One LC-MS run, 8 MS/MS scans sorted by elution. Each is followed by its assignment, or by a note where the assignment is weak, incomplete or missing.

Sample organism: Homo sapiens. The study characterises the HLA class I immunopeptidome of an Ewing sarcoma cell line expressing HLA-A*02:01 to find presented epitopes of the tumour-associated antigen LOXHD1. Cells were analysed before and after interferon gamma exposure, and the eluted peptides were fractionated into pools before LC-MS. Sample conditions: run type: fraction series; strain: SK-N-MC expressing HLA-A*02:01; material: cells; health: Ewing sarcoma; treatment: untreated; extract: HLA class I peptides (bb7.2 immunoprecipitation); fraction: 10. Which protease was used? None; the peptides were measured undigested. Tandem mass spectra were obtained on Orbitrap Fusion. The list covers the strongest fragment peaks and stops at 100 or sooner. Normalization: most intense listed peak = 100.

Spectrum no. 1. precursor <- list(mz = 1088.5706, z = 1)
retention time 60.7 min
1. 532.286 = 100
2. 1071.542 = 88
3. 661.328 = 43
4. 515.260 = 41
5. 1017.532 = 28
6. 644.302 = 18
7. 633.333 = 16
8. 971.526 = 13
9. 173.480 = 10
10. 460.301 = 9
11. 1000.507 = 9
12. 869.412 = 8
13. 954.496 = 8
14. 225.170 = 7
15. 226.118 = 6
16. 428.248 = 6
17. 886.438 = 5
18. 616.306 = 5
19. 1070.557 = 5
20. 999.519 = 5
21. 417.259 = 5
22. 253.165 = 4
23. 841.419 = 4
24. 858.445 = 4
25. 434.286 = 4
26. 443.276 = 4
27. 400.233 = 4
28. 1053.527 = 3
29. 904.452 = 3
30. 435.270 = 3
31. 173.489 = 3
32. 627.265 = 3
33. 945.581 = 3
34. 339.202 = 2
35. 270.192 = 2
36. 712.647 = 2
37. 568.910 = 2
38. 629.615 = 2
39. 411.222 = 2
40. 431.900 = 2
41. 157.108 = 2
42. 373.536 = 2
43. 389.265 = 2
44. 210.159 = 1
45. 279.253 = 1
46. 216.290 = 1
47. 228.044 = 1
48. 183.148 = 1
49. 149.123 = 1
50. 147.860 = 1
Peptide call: RLFDEPQLA 0.99
Mods: none
Elemental formula: C49H77N13O15
Matched peaks: internal PQ (226.118); b(2) (270.192); internal PQL (339.202); a(3) (389.265); y(4)-17 (411.222); b(3) (417.259); y(4) (428.248); b(4)-17 (515.260); b(4) (532.286); a(5) (633.333); b(5)-17 (644.302); b(5) (661.328); a(7) (858.445); b(7)-17 (869.412); b(7) (886.438); a(8) (971.526); b(8) (999.519); parent-18 (1070.557); parent-17 (1071.542)

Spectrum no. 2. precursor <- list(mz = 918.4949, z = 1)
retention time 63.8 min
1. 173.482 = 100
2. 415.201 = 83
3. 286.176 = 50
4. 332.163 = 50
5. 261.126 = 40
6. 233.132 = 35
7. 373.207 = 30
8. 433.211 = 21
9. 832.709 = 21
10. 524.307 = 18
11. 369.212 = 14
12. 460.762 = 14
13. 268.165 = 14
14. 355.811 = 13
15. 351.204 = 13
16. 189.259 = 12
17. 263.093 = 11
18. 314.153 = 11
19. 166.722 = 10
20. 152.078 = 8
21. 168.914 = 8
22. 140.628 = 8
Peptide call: M[Oxidation]IATISPGI 0.99
Mods: oxidation on M1
Elemental formula: C40H71N9O13S
Matched peaks: a(2) (233.132); b(2) (261.126); y(3)-18 (268.165); y(3) (286.176); b(3) (332.163); b(4)-64 (369.212); y(4) (373.207); b(4)-18 (415.201); b(4) (433.211)

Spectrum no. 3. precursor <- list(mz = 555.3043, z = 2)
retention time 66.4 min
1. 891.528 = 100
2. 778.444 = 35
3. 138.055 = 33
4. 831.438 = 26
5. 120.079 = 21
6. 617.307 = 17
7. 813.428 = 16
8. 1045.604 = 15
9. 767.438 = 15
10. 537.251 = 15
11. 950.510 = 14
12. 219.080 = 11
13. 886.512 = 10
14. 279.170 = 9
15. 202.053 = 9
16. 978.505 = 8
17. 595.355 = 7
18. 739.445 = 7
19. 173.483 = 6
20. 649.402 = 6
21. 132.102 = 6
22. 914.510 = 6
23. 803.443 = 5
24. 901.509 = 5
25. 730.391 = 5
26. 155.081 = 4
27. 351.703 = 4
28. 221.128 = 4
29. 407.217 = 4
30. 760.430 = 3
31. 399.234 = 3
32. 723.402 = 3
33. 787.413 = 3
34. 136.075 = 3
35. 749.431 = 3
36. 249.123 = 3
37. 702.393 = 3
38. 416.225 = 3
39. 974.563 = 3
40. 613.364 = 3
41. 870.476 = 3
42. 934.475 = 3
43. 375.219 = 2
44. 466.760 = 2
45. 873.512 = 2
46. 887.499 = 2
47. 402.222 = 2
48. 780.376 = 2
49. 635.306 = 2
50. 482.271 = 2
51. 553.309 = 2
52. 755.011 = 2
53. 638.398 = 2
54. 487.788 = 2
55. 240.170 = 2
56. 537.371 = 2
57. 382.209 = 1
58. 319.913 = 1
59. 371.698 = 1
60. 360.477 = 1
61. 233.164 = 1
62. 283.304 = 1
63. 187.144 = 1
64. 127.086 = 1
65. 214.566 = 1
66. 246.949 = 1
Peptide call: AM[Oxidation]LERITFI 0.50; else AM[Oxidation]IERITFI 0.50
Matched peaks (first sequence): imm. F (120.079); y(1) (132.102); b(2)-64 (155.081); b(2) (219.080); internal TF-28 (221.128); internal TF (249.123); y(2) (279.170); internal LER (399.234); b(7)-18(2+) (407.217); b(7)(2+) (416.225); b(5)-64 (553.309); b(5) (617.307); y(5) (649.402); a(6) (702.393); b(6) (730.391); y(6)-18 (760.430); b(7)-64 (767.438); y(6) (778.444); a(7) (803.443); b(7)-18 (813.428); b(7) (831.438); y(7)-18 (873.512); y(7) (891.528); b(8)-64 (914.510); a(8) (950.510); y(8)-64 (974.563); b(8) (978.505)

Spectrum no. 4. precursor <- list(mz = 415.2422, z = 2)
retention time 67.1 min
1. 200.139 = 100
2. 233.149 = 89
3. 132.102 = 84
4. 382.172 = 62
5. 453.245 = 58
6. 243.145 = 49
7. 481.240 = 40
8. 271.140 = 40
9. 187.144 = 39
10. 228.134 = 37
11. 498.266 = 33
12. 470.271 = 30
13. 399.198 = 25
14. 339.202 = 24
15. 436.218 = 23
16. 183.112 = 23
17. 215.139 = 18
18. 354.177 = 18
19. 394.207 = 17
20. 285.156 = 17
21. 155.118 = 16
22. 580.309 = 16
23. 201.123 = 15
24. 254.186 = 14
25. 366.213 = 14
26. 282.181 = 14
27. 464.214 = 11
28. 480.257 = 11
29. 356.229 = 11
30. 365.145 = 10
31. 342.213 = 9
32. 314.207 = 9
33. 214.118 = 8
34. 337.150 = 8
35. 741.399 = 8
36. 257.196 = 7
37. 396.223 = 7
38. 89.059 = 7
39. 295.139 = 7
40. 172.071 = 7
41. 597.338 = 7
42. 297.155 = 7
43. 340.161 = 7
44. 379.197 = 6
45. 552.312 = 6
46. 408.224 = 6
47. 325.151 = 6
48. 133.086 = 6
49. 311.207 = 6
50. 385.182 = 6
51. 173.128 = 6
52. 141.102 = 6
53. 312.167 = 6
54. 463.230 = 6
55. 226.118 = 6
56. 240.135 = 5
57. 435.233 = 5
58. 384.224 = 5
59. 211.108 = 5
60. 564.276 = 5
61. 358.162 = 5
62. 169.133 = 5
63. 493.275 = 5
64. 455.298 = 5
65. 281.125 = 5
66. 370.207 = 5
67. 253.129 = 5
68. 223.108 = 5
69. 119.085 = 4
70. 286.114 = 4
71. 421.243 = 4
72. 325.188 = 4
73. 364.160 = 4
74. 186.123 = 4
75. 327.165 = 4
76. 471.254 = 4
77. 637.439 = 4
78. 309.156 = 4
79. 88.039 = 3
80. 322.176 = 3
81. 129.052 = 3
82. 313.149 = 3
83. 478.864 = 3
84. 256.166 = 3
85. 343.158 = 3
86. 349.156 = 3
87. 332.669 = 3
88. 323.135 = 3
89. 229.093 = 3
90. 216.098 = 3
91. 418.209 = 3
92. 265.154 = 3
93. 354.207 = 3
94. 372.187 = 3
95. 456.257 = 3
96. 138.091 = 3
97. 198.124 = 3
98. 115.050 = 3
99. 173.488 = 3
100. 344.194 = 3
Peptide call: NLGGGVVTI 0.95
Mods: none
Elemental formula: C36H64N10O12
Matched peaks: internal GG (115.050); y(1) (132.102); internal GGG (172.071); internal VT-28 (173.128); internal VT-18 (183.112); a(2) (200.139); internal VT (201.123); b(2)-17 (211.108); internal GGV (214.118); y(2)-18 (215.139); b(2) (228.134); y(2) (233.149); internal GVV (256.166); internal GGGV (271.140); b(3) (285.156); y(3)-18 (314.207); b(4)-17 (325.151); b(5)-17 (382.172); b(5) (399.198); a(6) (470.271); b(6)-18 (480.257); b(6)-17 (481.240); b(6) (498.266); b(7)-17 (580.309); b(7) (597.338)

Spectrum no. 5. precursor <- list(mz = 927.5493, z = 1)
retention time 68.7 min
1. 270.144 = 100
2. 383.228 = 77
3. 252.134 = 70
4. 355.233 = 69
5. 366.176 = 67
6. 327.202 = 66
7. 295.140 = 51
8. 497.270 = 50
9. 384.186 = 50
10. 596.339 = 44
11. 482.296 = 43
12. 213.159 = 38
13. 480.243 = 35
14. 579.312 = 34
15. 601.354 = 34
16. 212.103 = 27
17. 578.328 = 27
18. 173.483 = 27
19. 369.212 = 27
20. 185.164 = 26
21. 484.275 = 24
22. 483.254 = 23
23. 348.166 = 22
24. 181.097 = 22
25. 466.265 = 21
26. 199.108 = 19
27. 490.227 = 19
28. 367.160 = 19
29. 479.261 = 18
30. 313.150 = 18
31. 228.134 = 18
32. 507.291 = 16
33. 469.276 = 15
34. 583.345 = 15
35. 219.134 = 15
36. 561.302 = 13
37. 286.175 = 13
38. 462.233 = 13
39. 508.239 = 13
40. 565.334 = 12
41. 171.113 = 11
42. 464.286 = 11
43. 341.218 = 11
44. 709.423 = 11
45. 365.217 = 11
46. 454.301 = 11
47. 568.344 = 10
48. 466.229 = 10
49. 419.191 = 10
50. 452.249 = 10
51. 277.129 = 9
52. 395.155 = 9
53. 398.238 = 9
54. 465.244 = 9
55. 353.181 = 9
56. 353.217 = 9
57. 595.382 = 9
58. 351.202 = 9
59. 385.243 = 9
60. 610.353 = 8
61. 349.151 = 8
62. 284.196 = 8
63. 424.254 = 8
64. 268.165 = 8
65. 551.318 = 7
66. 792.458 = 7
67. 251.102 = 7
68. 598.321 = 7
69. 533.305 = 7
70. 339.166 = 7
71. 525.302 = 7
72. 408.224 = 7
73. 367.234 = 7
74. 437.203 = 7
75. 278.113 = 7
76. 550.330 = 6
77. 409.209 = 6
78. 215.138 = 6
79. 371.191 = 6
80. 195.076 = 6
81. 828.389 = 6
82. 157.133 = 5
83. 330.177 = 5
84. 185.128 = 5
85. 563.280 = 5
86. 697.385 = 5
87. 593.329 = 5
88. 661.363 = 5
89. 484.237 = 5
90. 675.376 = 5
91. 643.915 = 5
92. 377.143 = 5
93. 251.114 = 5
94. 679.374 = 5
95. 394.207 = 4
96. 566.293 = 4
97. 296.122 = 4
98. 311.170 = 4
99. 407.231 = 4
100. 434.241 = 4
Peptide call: VINPTAITV 0.98
Mods: none
Elemental formula: C42H74N10O13
Matched peaks: a(2) (185.164); b(2) (213.159); y(2) (219.134); internal PTA-18 (252.134); internal TAI-18 (268.165); internal PTA (270.144); internal TAI (286.175); internal NPT-18 (295.140); internal NPT (313.150); b(3) (327.202); internal PTAI (383.228); internal NPTA (384.186); y(4)-18 (385.243); b(4)-17 (407.231); b(4) (424.254); internal PTAIT (484.275); b(5)-18 (507.291); b(5) (525.302); a(6) (568.344); b(6)-18 (578.328); b(6)-17 (579.312); y(6)-18 (583.345); b(6) (596.339); y(6) (601.354); y(7)-18 (697.385); b(7) (709.423); b(8)-18 (792.458)

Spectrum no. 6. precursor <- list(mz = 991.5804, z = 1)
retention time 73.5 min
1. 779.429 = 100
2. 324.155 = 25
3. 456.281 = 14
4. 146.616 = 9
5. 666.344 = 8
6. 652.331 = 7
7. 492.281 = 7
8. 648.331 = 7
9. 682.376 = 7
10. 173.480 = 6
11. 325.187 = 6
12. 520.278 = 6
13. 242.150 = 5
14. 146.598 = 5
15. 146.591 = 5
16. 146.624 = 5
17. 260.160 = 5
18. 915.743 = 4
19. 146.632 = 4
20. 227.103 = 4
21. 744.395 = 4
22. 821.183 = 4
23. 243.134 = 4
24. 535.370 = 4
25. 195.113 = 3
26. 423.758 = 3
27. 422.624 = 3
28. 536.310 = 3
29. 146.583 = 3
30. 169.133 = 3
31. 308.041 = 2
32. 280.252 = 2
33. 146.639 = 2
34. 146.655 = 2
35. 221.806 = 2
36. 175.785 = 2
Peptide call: VLPPEPVQL 0.98
Mods: none
Elemental formula: C47H78N10O13
Matched peaks: internal PP (195.113); internal PE (227.103); y(2)-18 (242.150); y(2) (260.160); internal PPE (324.155); internal PVQ (325.187); y(4) (456.281); internal PPEPV (520.278); b(5) (536.310); internal PPEPVQ (648.331); y(6) (682.376); y(7) (779.429)

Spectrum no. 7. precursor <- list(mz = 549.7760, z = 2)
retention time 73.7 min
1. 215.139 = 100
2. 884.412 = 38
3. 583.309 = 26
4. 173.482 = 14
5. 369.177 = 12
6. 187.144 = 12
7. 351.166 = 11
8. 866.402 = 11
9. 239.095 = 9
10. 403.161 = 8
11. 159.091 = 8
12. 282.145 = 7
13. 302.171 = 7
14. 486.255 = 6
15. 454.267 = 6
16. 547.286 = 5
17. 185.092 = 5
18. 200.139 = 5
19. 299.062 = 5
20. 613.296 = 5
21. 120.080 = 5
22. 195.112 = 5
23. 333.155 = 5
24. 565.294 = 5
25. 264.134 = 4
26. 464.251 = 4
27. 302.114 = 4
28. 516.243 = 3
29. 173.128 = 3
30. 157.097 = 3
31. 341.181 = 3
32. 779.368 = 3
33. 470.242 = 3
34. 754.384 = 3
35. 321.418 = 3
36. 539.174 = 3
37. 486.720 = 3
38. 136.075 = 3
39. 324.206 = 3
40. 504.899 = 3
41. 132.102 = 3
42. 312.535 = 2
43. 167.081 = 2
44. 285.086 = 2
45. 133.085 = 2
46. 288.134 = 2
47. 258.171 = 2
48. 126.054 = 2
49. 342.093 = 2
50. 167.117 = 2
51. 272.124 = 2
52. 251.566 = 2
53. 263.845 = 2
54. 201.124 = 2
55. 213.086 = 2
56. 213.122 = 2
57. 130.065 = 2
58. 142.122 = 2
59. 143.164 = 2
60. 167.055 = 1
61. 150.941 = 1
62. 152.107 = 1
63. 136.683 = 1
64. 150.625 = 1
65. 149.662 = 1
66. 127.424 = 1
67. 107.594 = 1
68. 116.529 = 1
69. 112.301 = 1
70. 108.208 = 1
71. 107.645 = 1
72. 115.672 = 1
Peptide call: ITWDPPSSPV 0.99
Mods: none
Elemental formula: C51H75N11O16
Matched peaks: internal PS-28 (157.097); imm. W (159.091); internal PS-18 (167.081); internal PP-28 (167.117); internal PS (185.092); a(2) (187.144); internal PP (195.112); internal DP (213.086); b(2) (215.139); internal PPS-18 (264.134); internal PSS (272.124); internal PPS (282.145); internal TW (288.134); internal WD (302.114); y(3) (302.171); internal PPSS (369.177); internal TWD (403.161); y(5) (486.255); b(4) (516.243); y(6)-18 (565.294); y(6) (583.309); b(5) (613.296); b(7)-18 (779.368); b(8)-18 (866.402); b(8) (884.412)

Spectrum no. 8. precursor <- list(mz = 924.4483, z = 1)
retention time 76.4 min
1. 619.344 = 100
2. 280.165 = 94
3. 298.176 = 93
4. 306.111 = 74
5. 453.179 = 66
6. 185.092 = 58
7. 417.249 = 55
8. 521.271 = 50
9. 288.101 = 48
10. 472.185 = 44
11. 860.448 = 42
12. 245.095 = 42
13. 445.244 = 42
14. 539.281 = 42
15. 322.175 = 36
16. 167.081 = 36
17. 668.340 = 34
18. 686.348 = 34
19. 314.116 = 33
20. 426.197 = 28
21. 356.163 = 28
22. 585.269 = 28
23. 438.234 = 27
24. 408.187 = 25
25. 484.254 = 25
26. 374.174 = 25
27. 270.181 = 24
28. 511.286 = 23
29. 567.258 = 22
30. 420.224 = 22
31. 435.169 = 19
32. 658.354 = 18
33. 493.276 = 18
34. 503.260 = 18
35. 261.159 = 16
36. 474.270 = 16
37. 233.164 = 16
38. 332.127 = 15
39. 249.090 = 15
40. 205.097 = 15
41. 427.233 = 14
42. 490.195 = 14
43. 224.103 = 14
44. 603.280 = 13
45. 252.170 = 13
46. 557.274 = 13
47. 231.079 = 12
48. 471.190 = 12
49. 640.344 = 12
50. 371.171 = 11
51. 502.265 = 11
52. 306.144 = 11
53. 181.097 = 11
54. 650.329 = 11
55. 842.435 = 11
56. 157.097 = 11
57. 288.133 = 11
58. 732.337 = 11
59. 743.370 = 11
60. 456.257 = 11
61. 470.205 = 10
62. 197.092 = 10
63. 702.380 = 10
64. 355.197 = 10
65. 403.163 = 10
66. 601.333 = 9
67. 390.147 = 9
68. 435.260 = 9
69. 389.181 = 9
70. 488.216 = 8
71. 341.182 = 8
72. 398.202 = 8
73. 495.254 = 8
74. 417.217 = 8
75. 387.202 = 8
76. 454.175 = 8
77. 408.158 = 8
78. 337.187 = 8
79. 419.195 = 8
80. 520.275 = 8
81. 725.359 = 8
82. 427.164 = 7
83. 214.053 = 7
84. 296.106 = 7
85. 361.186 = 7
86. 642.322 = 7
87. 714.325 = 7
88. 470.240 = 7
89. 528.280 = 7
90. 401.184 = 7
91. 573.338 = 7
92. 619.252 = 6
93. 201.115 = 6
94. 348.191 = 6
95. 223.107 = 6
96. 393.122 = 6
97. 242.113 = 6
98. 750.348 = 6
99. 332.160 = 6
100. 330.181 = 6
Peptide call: GTM[Oxidation]PSIFGV 0.99
Mods: oxidation on M3
Elemental formula: C41H65N9O13S
Matched peaks: y(2)-18 (157.097); b(3)-64 (242.113); b(3) (306.111); y(3) (322.175); b(4) (403.163); y(4)-18 (417.249); b(5)-64 (426.197); y(4) (435.260); b(5)-18 (472.185); b(5) (490.195); b(6)-64 (539.281); b(6)-18 (585.269); y(6)-18 (601.333); b(6) (603.280); y(6) (619.344); b(7)-64 (686.348); y(7)-64 (702.380); b(7)-18 (732.337); b(8)-64 (743.370); b(7) (750.348); parent-64 (860.448)